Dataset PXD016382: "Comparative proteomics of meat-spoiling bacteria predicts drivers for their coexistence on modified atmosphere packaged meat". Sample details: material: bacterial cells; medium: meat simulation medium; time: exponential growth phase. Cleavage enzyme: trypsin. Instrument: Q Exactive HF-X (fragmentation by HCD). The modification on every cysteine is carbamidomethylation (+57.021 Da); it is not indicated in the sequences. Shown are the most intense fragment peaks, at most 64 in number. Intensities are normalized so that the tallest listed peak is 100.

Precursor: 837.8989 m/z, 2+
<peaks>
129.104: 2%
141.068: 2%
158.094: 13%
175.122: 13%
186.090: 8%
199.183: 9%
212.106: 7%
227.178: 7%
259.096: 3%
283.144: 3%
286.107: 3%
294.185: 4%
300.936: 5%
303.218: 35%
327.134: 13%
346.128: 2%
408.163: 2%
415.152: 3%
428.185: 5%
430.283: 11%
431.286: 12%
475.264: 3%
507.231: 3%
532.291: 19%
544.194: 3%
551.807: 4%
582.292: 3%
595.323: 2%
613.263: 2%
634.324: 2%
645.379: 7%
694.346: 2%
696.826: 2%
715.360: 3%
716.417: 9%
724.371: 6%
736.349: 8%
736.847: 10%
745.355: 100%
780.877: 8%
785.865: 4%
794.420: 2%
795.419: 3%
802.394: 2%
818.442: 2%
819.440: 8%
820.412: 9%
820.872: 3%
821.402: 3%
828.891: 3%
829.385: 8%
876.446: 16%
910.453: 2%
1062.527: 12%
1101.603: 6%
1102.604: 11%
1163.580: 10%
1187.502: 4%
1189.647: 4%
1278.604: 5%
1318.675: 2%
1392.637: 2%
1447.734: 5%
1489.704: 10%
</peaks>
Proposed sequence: NAPNDTWCAIGGDKR
Certainty: 99%
Modifications: only the fixed ones; Calculated mass: 1673.7580 Da; Precursor error: +15.1 ppm; Intensity explained: 67%; Bonds covered: 13 of 14; Protein: UPF0637 protein RAK27_16230 (RAK27_16230, A0AAW9K660); Protein positions: 68-82; Organism: Carnobacterium maltaromaticum
Annotation: 175.12 (y1+), 303.22 (y2+), 475.26 (y4+), 532.29 (y5+), 645.38 (y6+), 716.42 (y7+), 876.45 (y8+), 1062.53 (y9+), 1163.58 (y10+), 582.29 (y10++), 1278.60 (y11+), 1392.64 (y12+), 696.83 (y12++), 1489.70 (y13+), 745.36 (y13++), 780.88 (y14++), 186.09 (b2+), 283.14 (b3+), 613.26 (b6+), 736.35 (y13-H2O++), 736.85 (y13-NH3++), 158.09 (a2+), 828.89 (prec-H2O++), 829.39 (prec-NH3++), 212.11 (int PN), 327.13 (int PND), 428.19 (int PNDT)